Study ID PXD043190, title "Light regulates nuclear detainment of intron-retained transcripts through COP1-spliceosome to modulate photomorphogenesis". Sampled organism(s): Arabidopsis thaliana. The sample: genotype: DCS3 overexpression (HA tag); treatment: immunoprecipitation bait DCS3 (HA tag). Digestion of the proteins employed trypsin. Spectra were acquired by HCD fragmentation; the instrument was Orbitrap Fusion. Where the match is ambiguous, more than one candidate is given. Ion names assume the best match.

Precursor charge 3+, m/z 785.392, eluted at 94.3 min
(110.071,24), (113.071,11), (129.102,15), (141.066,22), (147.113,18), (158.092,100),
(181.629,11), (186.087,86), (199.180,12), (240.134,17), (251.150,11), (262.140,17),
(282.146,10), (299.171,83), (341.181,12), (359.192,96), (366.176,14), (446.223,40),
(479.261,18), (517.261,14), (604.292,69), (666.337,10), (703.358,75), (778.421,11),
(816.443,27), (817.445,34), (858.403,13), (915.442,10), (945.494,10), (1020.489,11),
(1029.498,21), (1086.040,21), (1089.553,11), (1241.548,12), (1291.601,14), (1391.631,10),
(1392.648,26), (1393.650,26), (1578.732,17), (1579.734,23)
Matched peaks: y1 +K at 147.113 | y2 +D at 262.140 | y3 +P at 359.192 | y4 +S at 446.223 | y5 +A at 517.261 | y6 +S at 604.292 | y7 +V at 703.358 | y8 +I at 816.443 | b2 +NA at 186.087 | b3 +I at 299.171 | y1-H2O at 129.102 | y3-H2O at 341.181 | b3-NH3 at 282.146 | b8-H2O at 945.494 | b13-H2O at 1392.648 | a2 at 158.092 | internal LH at 251.150 | internal DLH at 366.176 | internal LDLH at 479.261 | Imm-H at 110.071 | b13-H2O M+1 at 1393.650
Proposed peptides:
* NAILDLHWTSDGSQIVSASPDK | highly likely, 90%
Modifications: none
Calculated mass: 2353.1550 Da
Share of listed intensity explained: 73%
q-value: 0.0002
Source protein: At2g43770 (At2g43770, O22826)
Position in protein: 97-118
Measured neutral mass: 2353.154 Da
Order not fixed by the main ion series: N1-A2, L4-Q14